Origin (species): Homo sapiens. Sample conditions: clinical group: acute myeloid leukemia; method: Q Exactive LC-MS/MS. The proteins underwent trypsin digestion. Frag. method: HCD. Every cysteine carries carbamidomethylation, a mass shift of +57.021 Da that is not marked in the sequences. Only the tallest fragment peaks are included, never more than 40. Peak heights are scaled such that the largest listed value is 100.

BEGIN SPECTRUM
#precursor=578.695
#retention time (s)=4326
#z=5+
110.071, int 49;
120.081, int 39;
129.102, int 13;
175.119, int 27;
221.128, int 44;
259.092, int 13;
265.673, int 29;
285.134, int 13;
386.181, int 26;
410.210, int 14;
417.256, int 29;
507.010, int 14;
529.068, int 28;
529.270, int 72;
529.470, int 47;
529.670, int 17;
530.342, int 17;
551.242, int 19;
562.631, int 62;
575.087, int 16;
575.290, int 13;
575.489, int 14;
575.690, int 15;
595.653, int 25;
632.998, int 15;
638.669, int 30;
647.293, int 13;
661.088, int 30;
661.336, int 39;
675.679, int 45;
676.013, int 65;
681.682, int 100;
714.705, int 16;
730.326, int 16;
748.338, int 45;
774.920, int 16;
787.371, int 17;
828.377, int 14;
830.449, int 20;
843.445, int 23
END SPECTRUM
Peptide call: TFHFNTVEEVHSRFQSLNADINKR
Certainty: high
Mods: none; Molecular formula: C127H193N39O39; Calculated monoisotopic mass: 2888.4318 Da; Intensity explained: 77%; Backbone bonds with an ion: 13 of 23; Source protein: Leukocyte elastase inhibitor (SERPINB1, P30740); Taxon: Homo sapiens; Observed mass: 2888.439 Da; Residues whose order the peaks leave open: T1-F2, F4-N5, S12-L17, N18-D20, N22-K23
Marked peaks:
y1 +R 175.119
y3 +NK 417.256
y4 +I 530.342
y4++ 265.673
y7 +NAD 830.449
y13++ 774.920
y14++ +H 843.445
y14+++ 562.631
y15+++ +V 595.653
y16+++ +E 638.669
y17+++ +E 681.682
y18+++ +V 714.705
y22^5 529.068
b3 +TFH 386.181
b5 +FN 647.293
b6 +T 748.338
b20+++ 787.371
b6-H2O 730.326
a2 221.128
prec-H2O^5 575.087
prec-NH3^5 575.290
int. EE 259.092
int. FH 285.134
imm(H) 110.071
imm(F) 120.081
y22^5 isotope 529.270
y22^5 2nd isotope 529.470
y22^5 3rd isotope 529.670
prec-NH3^5 isotope 575.489
prec-NH3^5 2nd isotope 575.690